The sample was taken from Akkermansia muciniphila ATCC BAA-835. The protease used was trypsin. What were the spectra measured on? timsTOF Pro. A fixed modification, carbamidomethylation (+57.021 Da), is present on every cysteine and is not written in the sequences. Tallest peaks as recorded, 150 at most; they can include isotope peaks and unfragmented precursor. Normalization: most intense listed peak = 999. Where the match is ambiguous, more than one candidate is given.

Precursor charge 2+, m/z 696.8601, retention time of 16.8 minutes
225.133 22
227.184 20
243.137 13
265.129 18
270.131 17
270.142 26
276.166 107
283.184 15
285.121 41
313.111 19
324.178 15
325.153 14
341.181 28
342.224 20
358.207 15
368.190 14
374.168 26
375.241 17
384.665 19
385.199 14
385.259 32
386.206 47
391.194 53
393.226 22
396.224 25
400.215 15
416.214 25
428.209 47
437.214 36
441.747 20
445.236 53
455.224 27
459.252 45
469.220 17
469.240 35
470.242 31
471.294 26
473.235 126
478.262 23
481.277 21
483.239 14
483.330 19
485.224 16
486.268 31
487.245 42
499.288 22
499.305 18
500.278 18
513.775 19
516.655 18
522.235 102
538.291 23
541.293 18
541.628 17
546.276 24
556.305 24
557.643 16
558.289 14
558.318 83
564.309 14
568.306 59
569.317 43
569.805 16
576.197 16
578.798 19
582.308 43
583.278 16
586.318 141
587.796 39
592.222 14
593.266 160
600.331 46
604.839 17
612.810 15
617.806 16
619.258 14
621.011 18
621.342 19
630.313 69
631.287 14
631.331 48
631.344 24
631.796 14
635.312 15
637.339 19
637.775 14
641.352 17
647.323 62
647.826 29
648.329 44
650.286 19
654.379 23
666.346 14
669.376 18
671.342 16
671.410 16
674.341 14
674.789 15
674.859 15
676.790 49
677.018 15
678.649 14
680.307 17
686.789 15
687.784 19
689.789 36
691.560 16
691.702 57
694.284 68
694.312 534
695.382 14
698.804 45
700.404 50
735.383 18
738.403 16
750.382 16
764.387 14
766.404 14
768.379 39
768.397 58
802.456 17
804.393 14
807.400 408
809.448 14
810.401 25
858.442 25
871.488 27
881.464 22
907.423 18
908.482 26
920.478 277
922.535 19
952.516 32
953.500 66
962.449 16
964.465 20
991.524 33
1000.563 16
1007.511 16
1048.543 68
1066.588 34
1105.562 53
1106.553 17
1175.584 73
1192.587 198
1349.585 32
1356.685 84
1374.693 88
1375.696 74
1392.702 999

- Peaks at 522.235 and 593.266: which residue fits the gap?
  They sit 71.031 apart, and that matches alanine (A) (residue mass 71.037).

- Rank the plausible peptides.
  #1 VTSGGALITAMDTR [99%]

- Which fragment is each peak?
  270.142 b3-H2O; 276.166 y2; 374.168 y3-NH3; 391.194 y3; 445.236 a6; 455.224 b6-H2O; 473.235 b6; 522.235 y4; 568.306 b7-H2O; 586.318 b7; 587.796 y12-H2O++; 593.266 y5; 647.323 y13++; 647.826 y13++ isotope; 648.329 y13++ 2nd isotope; 694.312 y6; 807.400 y7; 871.488 b10; 920.478 y8; 991.524 y9; 1048.543 y10; 1105.562 y11; 1175.584 y12-NH3; 1192.587 y12
Probable second peptide in the scan: VELRPVDSGLAALHQEVQK [z=3] - 631.344 y5; 768.397 y6; 809.448 b7; 952.516 y8; 953.500 b9; 1066.588 b10